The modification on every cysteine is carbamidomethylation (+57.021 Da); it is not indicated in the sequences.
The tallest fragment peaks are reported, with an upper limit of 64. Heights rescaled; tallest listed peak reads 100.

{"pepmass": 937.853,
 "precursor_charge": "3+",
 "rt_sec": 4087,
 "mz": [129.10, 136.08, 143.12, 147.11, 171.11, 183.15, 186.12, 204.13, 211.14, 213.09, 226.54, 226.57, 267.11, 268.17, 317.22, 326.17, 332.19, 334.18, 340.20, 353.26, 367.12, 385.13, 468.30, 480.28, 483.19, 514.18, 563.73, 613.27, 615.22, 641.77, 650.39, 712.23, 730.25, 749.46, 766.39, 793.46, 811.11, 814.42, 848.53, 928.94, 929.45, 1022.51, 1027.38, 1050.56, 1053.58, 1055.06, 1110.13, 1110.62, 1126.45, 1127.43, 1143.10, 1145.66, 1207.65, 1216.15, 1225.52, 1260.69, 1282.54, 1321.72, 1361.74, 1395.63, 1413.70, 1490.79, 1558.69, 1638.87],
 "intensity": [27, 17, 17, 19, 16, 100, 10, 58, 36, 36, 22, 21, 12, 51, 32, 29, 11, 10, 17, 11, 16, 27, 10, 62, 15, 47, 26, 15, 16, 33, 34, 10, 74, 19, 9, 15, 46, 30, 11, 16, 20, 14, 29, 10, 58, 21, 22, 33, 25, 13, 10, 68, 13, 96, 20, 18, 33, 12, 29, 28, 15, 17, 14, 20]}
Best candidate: VAPIPDLPGGKKPKPFFGAQGFMVNAK - 90%
Matched intensity: 26%; Protein match: Maltose-binding periplasmic protein (Ferpe_0984, H9UC51); Location: 264-290; Measured neutral mass: 2810.537 Da
Ions assigned:
129.10 y1-H2O
143.12 a2
147.11 y1
171.11 b2
268.17 b3
326.17 IPD internal
332.19 y3
340.20 PGGK internal
468.30 PGGKK internal
766.39 y7
1022.51 y10
1053.58 y20^2
1110.13 y21^2
1207.65 y23-NH3^2
1216.15 y23^2
1413.70 y13
1638.87 y15

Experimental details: The specimen is from Fervidobacterium pennivorans DSM 9078. Experimental condition: strain: DSM 9078; genome: CP003260. Proteolysis was carried out with trypsin. MS/MS acquired on Orbitrap Exploris 480.